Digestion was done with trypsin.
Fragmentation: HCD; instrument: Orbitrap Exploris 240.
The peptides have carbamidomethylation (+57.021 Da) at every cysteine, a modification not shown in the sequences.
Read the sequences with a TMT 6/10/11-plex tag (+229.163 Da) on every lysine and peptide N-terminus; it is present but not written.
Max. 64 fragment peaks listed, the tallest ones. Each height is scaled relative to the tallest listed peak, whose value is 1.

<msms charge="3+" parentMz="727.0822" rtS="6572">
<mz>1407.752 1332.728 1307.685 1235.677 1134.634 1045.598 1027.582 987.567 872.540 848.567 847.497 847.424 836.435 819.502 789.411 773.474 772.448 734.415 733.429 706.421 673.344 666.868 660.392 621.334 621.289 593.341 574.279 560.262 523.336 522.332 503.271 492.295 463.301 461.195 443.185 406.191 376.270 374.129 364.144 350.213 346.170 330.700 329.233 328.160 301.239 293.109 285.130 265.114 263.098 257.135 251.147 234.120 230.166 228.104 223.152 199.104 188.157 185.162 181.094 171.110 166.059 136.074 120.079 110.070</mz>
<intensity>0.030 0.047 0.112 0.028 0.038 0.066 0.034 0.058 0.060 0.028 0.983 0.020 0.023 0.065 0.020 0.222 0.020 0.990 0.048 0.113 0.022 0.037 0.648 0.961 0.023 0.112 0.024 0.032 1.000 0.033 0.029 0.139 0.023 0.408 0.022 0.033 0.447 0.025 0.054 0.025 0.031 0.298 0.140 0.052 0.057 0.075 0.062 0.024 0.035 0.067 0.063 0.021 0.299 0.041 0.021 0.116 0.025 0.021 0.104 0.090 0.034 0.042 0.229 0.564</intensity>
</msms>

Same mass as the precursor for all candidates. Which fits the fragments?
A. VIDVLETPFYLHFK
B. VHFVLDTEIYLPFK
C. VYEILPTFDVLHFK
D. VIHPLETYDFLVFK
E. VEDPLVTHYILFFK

Candidate C.

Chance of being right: 99%
Peak identities:
110.070 → imm. H
120.079 → imm. F
136.074 → imm. Y
171.110 → PT-CO internal
181.094 → PT-H2O internal
199.104 → PT internal
223.152 → LH-CO internal
230.166 → whole tag
251.147 → LH internal
257.135 → HF-CO internal
263.098 → FD internal
265.114 → YE-CO internal
285.130 → HF internal
293.109 → YE internal
301.239 → a1
328.160 → PTF-H2O internal
329.233 → b1
330.700 → y3 2+
346.170 → PTF internal
350.213 → VLH internal
364.144 → TFD internal
376.270 → y1
406.191 → YEI internal
461.195 → PTFD internal
492.295 → b2
523.336 → y2
560.262 → PTFDV internal
593.341 → a3
621.334 → b3
660.392 → y3
666.868 → y9 2+
673.344 → PTFDVL internal
706.421 → a4
734.415 → b4
773.474 → y4
819.502 → a5
847.497 → b5
872.540 → y5
987.567 → y6
1027.582 → b7-H2O
1045.598 → b7
1134.634 → y7
1235.677 → y8
1307.685 → b9
1332.728 → y9